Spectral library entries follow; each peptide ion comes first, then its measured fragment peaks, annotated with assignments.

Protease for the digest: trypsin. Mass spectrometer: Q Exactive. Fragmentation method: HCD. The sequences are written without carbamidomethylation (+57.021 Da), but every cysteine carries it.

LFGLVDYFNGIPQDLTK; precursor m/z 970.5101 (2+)
115.086	32,
120.080	341 F immonium,
129.102	59 y(1)-H2O,
130.086	39 y(1)-NH3,
136.075	89 Y immonium,
143.117	73 int GL-CO,
147.113	55 y(1),
171.112	102 int GL,
183.112	26,
185.163	29 int LV-CO,
205.097	51 int FG,
213.159	35 int LV,
225.159	29,
226.117	106 int PQ,
233.164	313 a(2),
248.160	88 y(2),
251.102	28 int DY-CO,
261.158	278 b(2),
270.181	85 int GLV,
273.159	62,
279.096	39 int DY,
283.142	32,
285.155	27 int NGI,
290.185	22 a(3),
301.228	29,
318.180	742 b(3),
324.118	22,
341.144	293 int PQD,
361.242	74 y(3),
372.228	32,
383.263	23,
385.205	42 int GLVD,
386.242	34,
387.201	30,
389.255	64,
403.269	179 a(4),
415.196	22,
417.246	64 int FGLV,
426.233	45,
431.264	75 b(4),
454.228	134 int IPQD,
476.270	98 y(4),
485.310	45,
500.284	27,
502.341	26,
528.278	25,
532.272	25,
537.263	35,
555.273	51 int PQDLT,
573.287	24,
597.224	23,
666.342	21,
683.372	60 y(6)-H2O,
684.358	34 y(6)-NH3,
701.379	999 y(6),
814.459	30 y(7),
871.484	72 y(8),
872.477	35,
985.522	71 y(9),
1132.595	52 y(10),
1133.584	41,
1295.638	25,
1410.650	46,
1510.706	25
Est. probability: 0.99

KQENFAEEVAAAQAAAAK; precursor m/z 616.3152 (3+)
101.071	167 Q immonium,
102.055	687 E immonium,
110.071	224,
115.087	218 int AA-CO,
120.081	673 b(2)-H2O²⁺,
129.102	999 y(1)-H2O,
130.086	246 y(1)-NH3,
136.075	325,
143.081	334 int AA,
143.118	121 int VA-CO,
147.112	503 y(1),
159.113	115,
169.097	127,
171.113	131 int VA,
173.129	108,
183.113	147,
185.165	120,
195.088	96,
200.102	246 int AQ,
201.086	164 int AE,
201.122	175 y(2)-NH3,
214.118	151 int AAA,
218.150	250 y(2),
226.119	91,
229.119	83 int EV,
229.155	108,
240.134	86 b(2)-NH3,
241.082	152 int EE-H2O,
257.161	112 b(2),
259.091	221 int EE,
261.156	123,
271.138	210 int AAQ,
285.156	198 int AAAA,
289.186	250 y(3),
297.156	92,
300.155	95 int EVA,
325.149	193,
330.263	218,
342.176	216 int AAAQ,
356.193	110,
360.224	252 y(4),
368.192	156 b(3)-H2O,
385.220	88,
396.187	125,
413.213	231,
431.260	299 y(5),
439.230	102,
467.223	97,
484.253	195,
488.720	118 b(8)²⁺,
501.301	89,
538.259	149 b(9)²⁺,
542.289	97 y(6)-NH3,
559.315	208 y(6),
560.311	167,
630.359	510 y(7),
647.312	189 b(5),
701.397	548 y(8),
718.346	213 b(6),
772.428	583 y(9),
830.370	97 b(7)-NH3,
847.391	334 b(7),
959.412	87 b(8)-NH3,
976.435	629 b(8)
Est. probability: 0.99

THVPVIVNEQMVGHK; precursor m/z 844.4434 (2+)
100.076	14,
110.071	65 H immonium,
122.071	32,
126.773	15,
127.086	35,
129.101	36 y(1)-H2O,
136.075	25,
138.187	18,
147.112	28 y(1),
155.081	31,
166.060	26,
167.092	66 int GH-CO,
169.133	37 int VP-CO,
171.076	21,
178.061	18,
187.106	23,
189.086	22,
195.087	201 int GH,
197.128	60 int VP,
211.118	22 a(2),
221.102	42 b(2)-H2O,
222.086	76,
239.087	18,
239.113	999 b(2),
242.113	17,
244.091	18 int NE,
261.006	14,
265.128	20,
274.165	58,
276.143	27,
286.139	58,
310.211	32 int PVI,
320.170	57 b(3)-H2O,
338.139	25,
338.181	684 b(3),
341.191	36 y(3),
388.190	15,
409.285	15,
468.206	19,
485.255	15,
486.214	22,
501.277	27,
532.791	16,
571.299	20 y(5),
723.931	20,
742.860	17,
826.474	18,
835.881	35,
856.089	20,
884.423	22,
942.437	21 y(8),
1041.509	22 y(9),
1042.502	25,
1141.966	19,
1176.599	20,
1350.710	133 y(12),
1352.687	58,
1414.929	17
Est. probability: 0.90

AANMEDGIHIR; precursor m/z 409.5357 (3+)
102.054	75 E immonium,
104.053	351 M immonium,
110.071	479 H immonium,
113.071	52,
115.086	999 a(2),
119.049	121,
120.080	218,
129.102	155,
130.086	71,
136.075	636,
141.065	71,
143.081	494 b(2),
143.117	123,
147.112	117,
153.065	202,
159.058	45,
159.091	68,
169.059	87,
170.091	634,
175.118	494 y(1),
181.061	47,
186.086	172 int AN,
188.073	101,
199.179	125,
205.099	63,
213.133	351 y(3)²⁺,
218.094	242 int NM-CO,
223.153	82 int IH-CO,
224.102	113,
227.065	61,
229.063	162,
233.094	160 int ME-CO,
246.089	107 int NM,
251.147	86 int IH,
257.124	98 b(3),
261.089	60 int ME,
283.144	75,
288.201	293 y(2),
298.185	149 y(5)²⁺,
300.099	45,
308.169	49 int GIH,
311.493	60,
313.192	93,
334.823	52,
341.074	52,
355.698	129 y(6)²⁺,
367.139	47,
375.131	60 int NME,
411.213	187 y(7)-H2O²⁺,
420.218	66 y(7)²⁺,
425.259	426 y(3),
467.730	46,
485.738	57 y(8)²⁺,
490.731	51,
508.283	117,
534.232	53,
538.342	74 y(4),
595.363	518 y(5),
710.391	522 y(6),
821.415	125 y(7)-H2O,
822.407	47 y(7)-NH3,
839.432	390 y(7),
849.417	63,
980.456	58
Est. probability: 0.99